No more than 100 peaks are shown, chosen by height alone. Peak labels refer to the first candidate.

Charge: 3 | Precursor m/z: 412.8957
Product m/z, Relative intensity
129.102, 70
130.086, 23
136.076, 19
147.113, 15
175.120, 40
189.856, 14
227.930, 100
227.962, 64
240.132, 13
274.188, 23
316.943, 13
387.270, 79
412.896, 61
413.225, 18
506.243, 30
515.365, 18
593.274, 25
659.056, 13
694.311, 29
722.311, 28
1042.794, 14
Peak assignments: immonium Y at 136.076 | y1 at 175.120 | y2 at 274.188 | y3 at 387.270 | prec(3+) at 412.896 | b4 at 506.243 | y4 at 515.365 | b5 at 593.274 | b6 at 722.311
First choice: YRGESEKLVR (0.99)
Mods: none
Chemical formula: C53H89N17O17
Calculated mass: 1235.6622 Da
Error: +2.5 ppm
Explained intensity: 46%
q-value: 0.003
Order not fixed by the main ion series: Y1-E4

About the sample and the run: The study's record names Mus musculus and Heterocephalus glaber. The sample: extract: in-gel tryptic digest. Proteins were proteolysed with trypsin. Mass spectrometer: Orbitrap Exploris 480. Fragmentation method: HCD.